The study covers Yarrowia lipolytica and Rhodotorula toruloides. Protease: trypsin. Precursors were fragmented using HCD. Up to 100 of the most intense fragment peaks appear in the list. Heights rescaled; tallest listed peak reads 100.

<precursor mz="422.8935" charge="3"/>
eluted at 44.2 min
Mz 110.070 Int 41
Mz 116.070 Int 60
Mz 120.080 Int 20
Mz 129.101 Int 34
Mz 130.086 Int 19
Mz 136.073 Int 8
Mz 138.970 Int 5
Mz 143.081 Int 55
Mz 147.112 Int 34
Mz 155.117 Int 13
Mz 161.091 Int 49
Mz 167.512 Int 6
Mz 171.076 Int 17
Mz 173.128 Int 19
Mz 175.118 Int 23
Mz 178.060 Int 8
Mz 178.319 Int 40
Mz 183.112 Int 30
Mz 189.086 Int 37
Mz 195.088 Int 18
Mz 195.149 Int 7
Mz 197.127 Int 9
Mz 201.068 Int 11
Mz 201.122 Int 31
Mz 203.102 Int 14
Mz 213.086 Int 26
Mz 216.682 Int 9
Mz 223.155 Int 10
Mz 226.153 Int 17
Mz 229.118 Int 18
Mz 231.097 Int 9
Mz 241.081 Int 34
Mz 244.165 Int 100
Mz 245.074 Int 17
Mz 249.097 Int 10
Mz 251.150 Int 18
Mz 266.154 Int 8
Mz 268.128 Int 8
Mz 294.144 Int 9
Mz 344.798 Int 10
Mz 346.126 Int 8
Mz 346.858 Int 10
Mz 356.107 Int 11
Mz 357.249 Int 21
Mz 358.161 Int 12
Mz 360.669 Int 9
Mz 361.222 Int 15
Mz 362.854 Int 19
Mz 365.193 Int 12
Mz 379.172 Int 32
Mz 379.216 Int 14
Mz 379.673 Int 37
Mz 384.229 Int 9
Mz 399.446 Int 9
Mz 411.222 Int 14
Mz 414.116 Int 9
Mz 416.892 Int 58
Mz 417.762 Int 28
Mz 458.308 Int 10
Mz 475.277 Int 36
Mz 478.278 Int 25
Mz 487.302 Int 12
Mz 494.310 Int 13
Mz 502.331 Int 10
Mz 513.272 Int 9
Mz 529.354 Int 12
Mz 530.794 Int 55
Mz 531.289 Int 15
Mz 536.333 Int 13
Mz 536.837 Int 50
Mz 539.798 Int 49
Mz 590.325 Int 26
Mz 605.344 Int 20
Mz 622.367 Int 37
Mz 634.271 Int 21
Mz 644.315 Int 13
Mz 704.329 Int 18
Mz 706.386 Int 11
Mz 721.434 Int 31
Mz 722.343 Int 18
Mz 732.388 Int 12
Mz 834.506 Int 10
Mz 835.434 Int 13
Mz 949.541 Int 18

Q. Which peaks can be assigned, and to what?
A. 244.165 y2; 416.892 precursor-H2O^3; 530.794 y9-H2O^2; 539.798 y9^2; 161.091 a2; 110.070 imm(H); 189.086 b2; 622.367 y5; 475.277 y8^2; 129.101 y1-H2O; 147.112 y1; 721.434 y6; 201.122 int DL-CO; 417.762 y7^2; 213.086 int TE-H2O; 590.325 y10^2; 478.278 int LVQH; 357.249 y3; 605.344 y5-NH3; 130.086 y1-NH3; 229.118 int DL; 251.150 int HI; 949.541 y8; 226.153 y2-H2O; 245.074 int ED; 171.076 b2-H2O; 361.222 y6^2; 531.289 y9-NH3^2; 203.102 int TE-CO; 494.310 y4; 365.193 int VQH; 358.161 int EDL; 223.155 int HI-CO; 231.097 int TE; 346.126 int TED

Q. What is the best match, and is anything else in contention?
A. STEDLVQHIPK (very strong)

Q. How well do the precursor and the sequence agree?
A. Expected m/z 422.8945; deviation -2.3 ppm.

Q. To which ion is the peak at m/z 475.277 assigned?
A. m/z 475.277, ion y8^2, the last 8 residues (DLVQHIPK), charge 2+.